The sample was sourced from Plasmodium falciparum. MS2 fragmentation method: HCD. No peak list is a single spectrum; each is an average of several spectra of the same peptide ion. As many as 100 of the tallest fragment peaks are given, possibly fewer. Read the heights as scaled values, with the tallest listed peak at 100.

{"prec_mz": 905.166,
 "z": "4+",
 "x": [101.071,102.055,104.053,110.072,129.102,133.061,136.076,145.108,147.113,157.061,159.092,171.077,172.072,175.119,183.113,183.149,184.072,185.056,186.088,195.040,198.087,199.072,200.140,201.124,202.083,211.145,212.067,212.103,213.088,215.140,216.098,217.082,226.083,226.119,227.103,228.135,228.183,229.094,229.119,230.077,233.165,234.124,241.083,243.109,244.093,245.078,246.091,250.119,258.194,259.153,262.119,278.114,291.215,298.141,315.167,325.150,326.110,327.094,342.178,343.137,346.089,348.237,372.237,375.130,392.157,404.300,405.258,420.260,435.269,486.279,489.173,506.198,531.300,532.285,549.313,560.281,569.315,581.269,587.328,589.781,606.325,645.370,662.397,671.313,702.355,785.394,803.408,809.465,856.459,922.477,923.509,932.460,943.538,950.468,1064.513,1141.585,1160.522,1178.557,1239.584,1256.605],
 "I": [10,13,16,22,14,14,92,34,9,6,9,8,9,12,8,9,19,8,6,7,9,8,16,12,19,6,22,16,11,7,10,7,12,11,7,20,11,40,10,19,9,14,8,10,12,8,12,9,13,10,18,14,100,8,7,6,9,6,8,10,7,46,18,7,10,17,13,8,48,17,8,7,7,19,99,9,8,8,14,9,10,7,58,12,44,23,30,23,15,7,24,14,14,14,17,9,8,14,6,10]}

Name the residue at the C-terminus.
Lysine (K)

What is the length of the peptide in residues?
Number of residues: 30.

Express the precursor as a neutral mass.
Evaluating 4 × (m/z − 1.00728) gives 3616.635 Da.

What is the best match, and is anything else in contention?
1. [+144.1021]-INNTDTFNNYNNNYGGSSNIDSMNFINSGK[+144.1021] (near certain)

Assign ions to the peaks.
291.215 y1
549.313 y4
136.076 imm. Y
662.397 y5
435.269 y3
348.237 y2
702.355 b5
229.094 int NN
145.108 tag ion
803.408 b6
923.509 y7
785.394 b6-H2O
809.465 y6
228.135 int NI
532.285 y4-NH3
184.072 int SN-H2O
202.083 int SN
372.237 b2
262.119 int FN
486.279 b3
1064.513 b8
104.053 imm. M
200.140 int NI-CO
1178.557 b9
278.114 int NY
932.460 b7-H2O
950.468 b7
234.124 int FN-CO
587.328 b4
258.194 b1
201.124 int ID-CO
246.091 int MN
392.157 int NNY
229.119 int ID
1256.605 y10
216.098 int NT
343.137 int NNN
1141.585 y9
198.087 int NT-H2O
250.119 int NY-CO
199.072 int TD-H2O
569.315 b4-H2O
217.082 int TD
531.300 y4-H2O
315.167 int SNI
645.370 y5-NH3
506.198 int NNYN
922.477 a7
1239.584 y10-NH3

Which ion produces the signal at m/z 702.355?
m/z 702.355, ion b5, the first 5 residues (INNTD), charge 1+.

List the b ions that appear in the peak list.
b1, b2, b3, b4, b5, b6, b7, b8 and b9.

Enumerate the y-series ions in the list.
y1, y2, y3, y4, y5, y6, y7, y9 and y10.